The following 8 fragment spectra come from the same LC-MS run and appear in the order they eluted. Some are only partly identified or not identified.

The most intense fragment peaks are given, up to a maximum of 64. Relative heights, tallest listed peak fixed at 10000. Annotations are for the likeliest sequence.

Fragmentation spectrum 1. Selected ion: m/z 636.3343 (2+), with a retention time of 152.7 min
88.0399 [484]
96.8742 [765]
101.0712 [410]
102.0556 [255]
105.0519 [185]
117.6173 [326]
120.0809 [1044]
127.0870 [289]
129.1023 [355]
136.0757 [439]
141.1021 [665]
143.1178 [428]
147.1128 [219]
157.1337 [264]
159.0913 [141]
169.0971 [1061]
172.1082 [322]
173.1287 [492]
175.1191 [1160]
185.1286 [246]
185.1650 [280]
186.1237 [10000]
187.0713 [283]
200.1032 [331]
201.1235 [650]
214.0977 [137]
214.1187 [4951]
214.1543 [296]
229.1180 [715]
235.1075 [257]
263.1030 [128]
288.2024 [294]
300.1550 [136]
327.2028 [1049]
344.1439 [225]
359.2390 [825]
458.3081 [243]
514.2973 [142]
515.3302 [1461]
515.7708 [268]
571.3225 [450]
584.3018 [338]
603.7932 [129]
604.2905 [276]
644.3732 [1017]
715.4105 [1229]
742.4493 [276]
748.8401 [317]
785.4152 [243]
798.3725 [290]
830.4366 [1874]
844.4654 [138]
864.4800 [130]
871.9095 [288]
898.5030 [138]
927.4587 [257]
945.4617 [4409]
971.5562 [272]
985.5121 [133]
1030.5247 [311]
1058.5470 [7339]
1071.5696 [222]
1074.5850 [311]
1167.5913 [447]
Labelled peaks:
| m/z | ion |
|---|---|
| 175.1191 | y1+ |
| 288.2024 | y2+ |
| 359.2390 | y3+ |
| 458.3081 | y4+ |
| 515.3302 | y5+ |
| 644.3732 | y6+ |
| 715.4105 | y7+ |
| 830.4366 | y8+ |
| 945.4617 | y9+ |
| 1058.5470 | y10+ |
| 214.1187 | b2+ |
| 327.2028 | b3+ |
| 927.4587 | y9-H2O+ |
| 186.1237 | a2+ |
| 157.1337 | internal-AL-CO |
| 185.1286 | internal-AL |
| 187.0713 | internal-DA |
| 201.1235 | internal-LD-CO |
| 229.1180 | internal-LD |
| 344.1439 | internal-LDD |
| 88.0399 | imm. D |
| 102.0556 | imm. E |
Best candidate: NVLDDAEGVALR
Reliability: 0.99
Intensity explained: 74%
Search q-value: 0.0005

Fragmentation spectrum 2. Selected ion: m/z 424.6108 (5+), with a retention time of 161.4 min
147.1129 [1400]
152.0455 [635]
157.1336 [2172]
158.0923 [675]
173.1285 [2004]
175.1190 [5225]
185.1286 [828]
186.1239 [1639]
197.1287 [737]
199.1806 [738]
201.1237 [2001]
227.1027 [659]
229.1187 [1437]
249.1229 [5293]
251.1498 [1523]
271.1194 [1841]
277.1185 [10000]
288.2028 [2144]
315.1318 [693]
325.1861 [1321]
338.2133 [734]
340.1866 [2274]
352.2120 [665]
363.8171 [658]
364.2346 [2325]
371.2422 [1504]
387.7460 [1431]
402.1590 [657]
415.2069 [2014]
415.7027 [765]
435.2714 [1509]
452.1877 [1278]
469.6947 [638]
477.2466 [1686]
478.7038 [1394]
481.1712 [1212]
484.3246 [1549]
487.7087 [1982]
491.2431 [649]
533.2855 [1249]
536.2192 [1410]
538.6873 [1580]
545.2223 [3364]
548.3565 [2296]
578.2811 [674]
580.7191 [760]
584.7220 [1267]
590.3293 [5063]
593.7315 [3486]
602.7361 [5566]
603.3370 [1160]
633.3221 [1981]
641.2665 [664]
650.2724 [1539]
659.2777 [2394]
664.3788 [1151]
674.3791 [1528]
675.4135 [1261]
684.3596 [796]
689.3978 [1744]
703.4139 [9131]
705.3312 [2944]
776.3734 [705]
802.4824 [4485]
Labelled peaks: nothing assigned
Best candidate: no reliable match

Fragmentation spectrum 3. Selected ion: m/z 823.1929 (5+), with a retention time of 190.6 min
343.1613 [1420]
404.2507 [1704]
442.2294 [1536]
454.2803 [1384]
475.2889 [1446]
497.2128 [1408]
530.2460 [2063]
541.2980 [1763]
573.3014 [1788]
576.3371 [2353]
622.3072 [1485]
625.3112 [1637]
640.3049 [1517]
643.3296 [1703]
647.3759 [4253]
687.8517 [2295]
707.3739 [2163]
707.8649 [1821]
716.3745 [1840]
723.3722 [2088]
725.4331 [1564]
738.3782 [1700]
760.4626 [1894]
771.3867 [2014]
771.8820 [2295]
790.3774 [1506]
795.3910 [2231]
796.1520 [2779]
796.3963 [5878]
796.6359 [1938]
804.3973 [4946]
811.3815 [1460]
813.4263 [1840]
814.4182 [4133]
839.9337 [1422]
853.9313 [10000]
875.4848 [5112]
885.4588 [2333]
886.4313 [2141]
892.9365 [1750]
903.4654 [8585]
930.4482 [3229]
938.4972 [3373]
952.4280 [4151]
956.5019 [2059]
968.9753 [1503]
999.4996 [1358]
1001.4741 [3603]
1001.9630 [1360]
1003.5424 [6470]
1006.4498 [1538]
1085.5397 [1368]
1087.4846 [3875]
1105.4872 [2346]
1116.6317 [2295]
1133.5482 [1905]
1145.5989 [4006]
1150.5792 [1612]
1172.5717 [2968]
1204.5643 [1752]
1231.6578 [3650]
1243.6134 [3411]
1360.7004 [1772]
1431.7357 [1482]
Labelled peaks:
| m/z | ion |
|---|---|
| 454.2803 | y4+ |
| 725.4331 | y7+ |
| 885.4588 | y8+ |
| 956.5019 | y9+ |
| 1085.5397 | y10+ |
| 1172.5717 | y11+ |
| 1243.6134 | y12+ |
| 622.3072 | y12++ |
| 771.8820 | y15++ |
| 892.9365 | y17++ |
| 1001.4741 | y19++ |
| 1087.4846 | y21++ |
| 716.3745 | b7+ |
| 804.3973 | b14++ |
| 853.9313 | b15++ |
| 903.4654 | b16++ |
| 968.9753 | b17++ |
| 938.4972 | y9-H2O+ |
| 795.3910 | b14-H2O++ |
Best candidate: FNKPGATLVDHYTYVVMGDGC(cam)NQEGIASEAC(cam)SLAGHLK at M+2
Reliability: 0.90
Intensity explained: 36%
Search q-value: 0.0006

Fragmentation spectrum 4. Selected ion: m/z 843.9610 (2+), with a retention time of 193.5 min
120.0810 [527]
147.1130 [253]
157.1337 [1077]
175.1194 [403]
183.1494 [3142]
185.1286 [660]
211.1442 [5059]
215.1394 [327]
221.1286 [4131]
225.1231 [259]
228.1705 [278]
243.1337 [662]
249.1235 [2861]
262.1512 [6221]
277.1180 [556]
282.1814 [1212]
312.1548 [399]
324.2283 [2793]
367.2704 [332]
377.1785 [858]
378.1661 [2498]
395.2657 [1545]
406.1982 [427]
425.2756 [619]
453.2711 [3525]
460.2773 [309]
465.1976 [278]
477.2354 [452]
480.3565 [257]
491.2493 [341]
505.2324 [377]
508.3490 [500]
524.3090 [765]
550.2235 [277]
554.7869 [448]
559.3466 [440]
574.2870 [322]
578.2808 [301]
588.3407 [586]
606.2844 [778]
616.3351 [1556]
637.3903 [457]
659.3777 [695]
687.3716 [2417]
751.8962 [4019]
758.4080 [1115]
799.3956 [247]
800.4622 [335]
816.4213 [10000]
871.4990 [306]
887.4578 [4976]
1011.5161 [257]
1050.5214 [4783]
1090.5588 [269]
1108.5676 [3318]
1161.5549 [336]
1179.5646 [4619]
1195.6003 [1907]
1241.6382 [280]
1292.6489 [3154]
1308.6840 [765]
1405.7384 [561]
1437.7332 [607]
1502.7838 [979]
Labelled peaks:
| m/z | ion |
|---|---|
| 175.1194 | y1+ |
| 262.1512 | y2+ |
| 377.1785 | y3+ |
| 505.2324 | y4+ |
| 606.2844 | y5+ |
| 816.4213 | y7+ |
| 887.4578 | y8+ |
| 1050.5214 | y9+ |
| 1179.5646 | y10+ |
| 1292.6489 | y11+ |
| 1405.7384 | y12+ |
| 1502.7838 | y13+ |
| 751.8962 | y13++ |
| 185.1286 | b2+ |
| 282.1814 | b3+ |
| 395.2657 | b4+ |
| 508.3490 | b5+ |
| 637.3903 | b6+ |
| 800.4622 | b7+ |
| 871.4990 | b8+ |
| 799.3956 | y7-NH3+ |
| 1161.5549 | y10-H2O+ |
| 157.1337 | a2+ |
| 367.2704 | a4+ |
| 480.3565 | a5+ |
| 183.1494 | internal-IP-CO |
| 211.1442 | internal-IP |
| 215.1394 | internal-IT |
| 225.1231 | internal-LE-H2O |
| 243.1337 | internal-LE |
| 324.2283 | internal-IPL |
| 406.1982 | internal-LEY |
| 453.2711 | internal-PLLE |
| 477.2354 | internal-LEYA |
| 616.3351 | internal-PLLEY |
| 687.3716 | internal-PLLEYA |
Best candidate: AIPLLEYAPITQN(deam)SR
Reliability: 0.99
Intensity explained: 73%
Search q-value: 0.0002

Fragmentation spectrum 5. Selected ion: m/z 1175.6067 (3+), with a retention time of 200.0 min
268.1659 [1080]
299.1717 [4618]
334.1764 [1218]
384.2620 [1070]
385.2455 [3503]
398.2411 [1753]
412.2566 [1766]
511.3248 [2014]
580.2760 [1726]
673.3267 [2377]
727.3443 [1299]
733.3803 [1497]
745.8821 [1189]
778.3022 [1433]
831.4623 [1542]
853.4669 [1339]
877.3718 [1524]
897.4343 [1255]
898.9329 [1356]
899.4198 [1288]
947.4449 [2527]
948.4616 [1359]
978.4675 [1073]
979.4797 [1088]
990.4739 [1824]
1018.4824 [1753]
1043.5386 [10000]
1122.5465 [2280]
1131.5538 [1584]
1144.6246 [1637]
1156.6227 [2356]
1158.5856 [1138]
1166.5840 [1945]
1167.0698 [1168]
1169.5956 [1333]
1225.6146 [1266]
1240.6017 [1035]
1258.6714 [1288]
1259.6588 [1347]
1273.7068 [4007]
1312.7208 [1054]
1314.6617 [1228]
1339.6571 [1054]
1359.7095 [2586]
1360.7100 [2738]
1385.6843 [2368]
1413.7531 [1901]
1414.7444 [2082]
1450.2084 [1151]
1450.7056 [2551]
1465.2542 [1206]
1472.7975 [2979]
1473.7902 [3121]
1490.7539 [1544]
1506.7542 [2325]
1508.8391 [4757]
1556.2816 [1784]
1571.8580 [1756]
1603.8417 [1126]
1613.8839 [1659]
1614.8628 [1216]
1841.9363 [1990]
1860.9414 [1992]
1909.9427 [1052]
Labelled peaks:
| m/z | ion |
|---|---|
| 831.4623 | y7+ |
| 1043.5386 | y9+ |
| 1156.6227 | y10+ |
| 1413.7531 | y13+ |
| 1613.8839 | y15+ |
| 1385.6843 | y25++ |
| 1450.2084 | y26++ |
| 1506.7542 | y27++ |
| 1556.2816 | y28++ |
| 299.1717 | b3+ |
| 412.2566 | b4+ |
| 511.3248 | b5+ |
| 898.9329 | b16++ |
| 1909.9427 | b17+ |
| 1508.8391 | y14-H2O+ |
| 990.4739 | b18-NH3++ |
| 384.2620 | a4+ |
| 398.2411 | internal-NAIV |
| 1414.7444 | y13+ isotope |
| 1450.7056 | y26++ isotope |
Best candidate: INAIVIEGEQEAHDNYISLGSLIPDQKDELAK at M+2
Reliability: 0.90
Intensity explained: 40%
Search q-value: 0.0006

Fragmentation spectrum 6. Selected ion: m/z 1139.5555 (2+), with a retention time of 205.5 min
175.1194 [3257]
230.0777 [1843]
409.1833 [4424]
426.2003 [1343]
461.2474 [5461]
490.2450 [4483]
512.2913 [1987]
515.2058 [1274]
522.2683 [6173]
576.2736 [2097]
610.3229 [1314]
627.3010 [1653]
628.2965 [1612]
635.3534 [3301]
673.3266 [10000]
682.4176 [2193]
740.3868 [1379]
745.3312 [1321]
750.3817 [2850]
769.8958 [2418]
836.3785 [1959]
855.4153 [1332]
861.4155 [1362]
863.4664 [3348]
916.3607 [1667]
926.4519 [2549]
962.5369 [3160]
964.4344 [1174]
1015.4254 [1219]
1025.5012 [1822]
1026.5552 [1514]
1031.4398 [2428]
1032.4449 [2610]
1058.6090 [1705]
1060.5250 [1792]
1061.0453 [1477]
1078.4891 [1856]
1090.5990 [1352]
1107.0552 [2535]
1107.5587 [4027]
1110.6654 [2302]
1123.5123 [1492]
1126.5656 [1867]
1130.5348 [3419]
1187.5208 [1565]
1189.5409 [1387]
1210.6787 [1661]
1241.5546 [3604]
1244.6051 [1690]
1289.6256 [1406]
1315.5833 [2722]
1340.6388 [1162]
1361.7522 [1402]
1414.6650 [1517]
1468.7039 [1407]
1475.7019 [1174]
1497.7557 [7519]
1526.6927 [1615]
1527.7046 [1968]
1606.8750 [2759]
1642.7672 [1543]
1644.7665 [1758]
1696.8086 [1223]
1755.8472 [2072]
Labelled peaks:
| m/z | ion |
|---|---|
| 916.3607 | y7+ |
| 1015.4254 | y8+ |
| 1187.5208 | y10+ |
| 1315.5833 | y11+ |
| 1414.6650 | y12+ |
| 1642.7672 | y14+ |
| 1755.8472 | y15+ |
| 409.1833 | b4+ |
| 522.2683 | b5+ |
| 635.3534 | b6+ |
| 750.3817 | b7+ |
| 863.4664 | b8+ |
| 962.5369 | b9+ |
| 1090.5990 | b10+ |
| 1361.7522 | b13+ |
| 926.4519 | y16-NH3++ |
| 1107.0552 | parent-CH4SO++ |
| 1130.5348 | parent-NH3++ |
| 1107.5587 | parent-CH4SO++ isotope |
Best candidate: N(deam)GVHIIDLVQTAVC(cam)M(ox)NNAYK at M+1
Reliability: 0.55

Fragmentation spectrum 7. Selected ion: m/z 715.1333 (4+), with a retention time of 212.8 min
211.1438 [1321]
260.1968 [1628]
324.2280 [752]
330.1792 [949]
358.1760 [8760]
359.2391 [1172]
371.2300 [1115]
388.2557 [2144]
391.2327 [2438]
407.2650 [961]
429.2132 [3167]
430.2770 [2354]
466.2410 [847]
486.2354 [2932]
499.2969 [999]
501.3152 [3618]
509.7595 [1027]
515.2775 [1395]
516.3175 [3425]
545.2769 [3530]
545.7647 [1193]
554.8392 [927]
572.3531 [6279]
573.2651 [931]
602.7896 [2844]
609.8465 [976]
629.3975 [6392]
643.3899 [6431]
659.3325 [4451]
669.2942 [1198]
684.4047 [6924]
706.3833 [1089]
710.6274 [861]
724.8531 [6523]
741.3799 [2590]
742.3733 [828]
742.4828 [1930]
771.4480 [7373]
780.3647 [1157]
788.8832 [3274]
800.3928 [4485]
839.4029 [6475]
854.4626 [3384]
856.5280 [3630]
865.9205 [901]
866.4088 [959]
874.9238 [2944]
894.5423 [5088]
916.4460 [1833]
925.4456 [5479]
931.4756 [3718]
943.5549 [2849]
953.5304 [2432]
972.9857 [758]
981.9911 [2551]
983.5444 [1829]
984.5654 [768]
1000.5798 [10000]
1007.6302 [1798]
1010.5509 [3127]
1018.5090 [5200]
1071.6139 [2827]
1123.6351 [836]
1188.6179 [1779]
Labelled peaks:
| m/z | ion |
|---|---|
| 545.2769 | y10++ |
| 602.7896 | y11++ |
| 659.3325 | y12++ |
| 724.8531 | y13++ |
| 788.8832 | y14++ |
| 839.4029 | y15++ |
| 874.9238 | y16++ |
| 925.4456 | y17++ |
| 981.9911 | y18++ |
| 684.4047 | b7+ |
| 391.2327 | b8++ |
| 894.5423 | b9+ |
| 1007.6302 | b10+ |
| 554.8392 | b11++ |
| 780.3647 | y14-NH3++ |
| 865.9205 | y16-H2O++ |
| 866.4088 | y16-NH3++ |
| 916.4460 | y17-H2O++ |
| 972.9857 | y18-H2O++ |
| 710.6274 | parent-NH3++++ |
| 324.2280 | internal-IPI |
| 371.2300 | internal-SLGI |
Best candidate: KANSLGIPIITATQMLDSMASSPRPTR at M+1
Reliability: 0.90
Intensity explained: 34%
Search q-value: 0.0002

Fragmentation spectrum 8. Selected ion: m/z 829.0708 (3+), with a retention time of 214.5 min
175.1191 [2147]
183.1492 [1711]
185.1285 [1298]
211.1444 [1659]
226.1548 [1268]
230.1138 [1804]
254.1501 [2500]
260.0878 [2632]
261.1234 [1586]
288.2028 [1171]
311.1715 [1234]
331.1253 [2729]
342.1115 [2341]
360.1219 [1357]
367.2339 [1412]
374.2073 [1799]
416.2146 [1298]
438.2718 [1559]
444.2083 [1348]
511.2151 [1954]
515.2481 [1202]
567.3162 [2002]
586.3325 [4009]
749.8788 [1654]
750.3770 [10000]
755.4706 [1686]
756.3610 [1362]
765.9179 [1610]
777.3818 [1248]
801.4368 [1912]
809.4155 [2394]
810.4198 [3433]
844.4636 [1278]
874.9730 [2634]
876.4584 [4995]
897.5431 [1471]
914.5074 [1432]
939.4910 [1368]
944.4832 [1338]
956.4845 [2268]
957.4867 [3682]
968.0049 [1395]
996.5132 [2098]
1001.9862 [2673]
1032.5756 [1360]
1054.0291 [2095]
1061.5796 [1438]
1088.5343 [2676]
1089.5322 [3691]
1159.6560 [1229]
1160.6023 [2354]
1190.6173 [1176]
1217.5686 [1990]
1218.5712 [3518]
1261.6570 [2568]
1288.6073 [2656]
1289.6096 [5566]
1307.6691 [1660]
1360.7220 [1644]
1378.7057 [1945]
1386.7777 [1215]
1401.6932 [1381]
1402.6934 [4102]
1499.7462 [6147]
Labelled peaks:
| m/z | ion |
|---|---|
| 175.1191 | y1+ |
| 586.3325 | y5+ |
| 914.5074 | y8+ |
| 1061.5796 | y9+ |
| 1190.6173 | y10+ |
| 1261.6570 | y11+ |
| 1360.7220 | y12+ |
| 765.9179 | y14++ |
| 801.4368 | y15++ |
| 874.9730 | y16++ |
| 939.4910 | y17++ |
| 968.0049 | y18++ |
| 996.5132 | y19++ |
| 1054.0291 | y20++ |
| 360.1219 | b3-H2O+ |
Best candidate: ETM(ox)DGGEFAAVVAEFTQVPAKDR at M+1
Reliability: 0.90
Intensity explained: 20%
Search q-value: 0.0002

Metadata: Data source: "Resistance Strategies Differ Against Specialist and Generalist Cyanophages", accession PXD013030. Recorded for this sample: organism: Synechococcus; treatment: cyanophage infection. The peptides result from digestion with trypsin. The spectra come from Q Exactive, and fragmentation was by HCD.